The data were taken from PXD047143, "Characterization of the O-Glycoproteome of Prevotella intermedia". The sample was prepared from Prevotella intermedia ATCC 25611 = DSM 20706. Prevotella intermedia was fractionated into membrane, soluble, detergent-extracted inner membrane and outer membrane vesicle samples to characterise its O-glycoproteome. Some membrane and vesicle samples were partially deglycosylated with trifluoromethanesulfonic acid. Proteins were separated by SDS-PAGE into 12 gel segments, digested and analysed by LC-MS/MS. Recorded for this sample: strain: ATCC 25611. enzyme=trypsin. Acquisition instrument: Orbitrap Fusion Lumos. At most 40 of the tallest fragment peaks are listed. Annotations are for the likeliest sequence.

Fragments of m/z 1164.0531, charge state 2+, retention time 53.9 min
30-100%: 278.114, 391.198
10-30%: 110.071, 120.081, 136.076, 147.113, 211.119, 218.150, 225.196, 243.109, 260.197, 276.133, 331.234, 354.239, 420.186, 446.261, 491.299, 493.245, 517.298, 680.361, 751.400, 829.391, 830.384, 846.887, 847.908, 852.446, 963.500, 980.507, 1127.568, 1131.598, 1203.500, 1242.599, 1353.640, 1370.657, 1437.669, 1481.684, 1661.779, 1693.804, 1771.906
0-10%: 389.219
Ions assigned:
| m/z | ion |
|---|---|
| 147.113 | y1 +K |
| 218.150 | y2 +A |
| 331.234 | y3 +I |
| 446.261 | y4 +D |
| 517.298 | y5 +A |
| 680.361 | y6 +Y |
| 751.400 | y7 +A |
| 852.446 | y8 +T |
| 980.507 | y9 +Q |
| 1127.568 | y10 +F |
| 1242.599 | y11 +D |
| 1370.657 | y12 +Q |
| 1661.779 | y14 +YQ |
| 278.114 | b2 +YN |
| 391.198 | b3 +L |
| 829.391 | b6 +FQY |
| 1353.640 | y12-NH3 |
| 1481.684 | y13-NH3 |
| 276.133 | int FQ |
| 389.219 | int LFQ |
| 420.186 | int QYQ |
| 120.081 | Imm-F |
| 136.076 | Imm-Y |
Proposed sequence: YNLFQYQQDFQTAYADIAK
Posterior probability: 99%
Not ruled out: none found
PTMs: none
Error: +0.4 ppm
Taxon: Prevotella intermedia
Order not fixed by the main ion series: Y1-N2, F4-Q5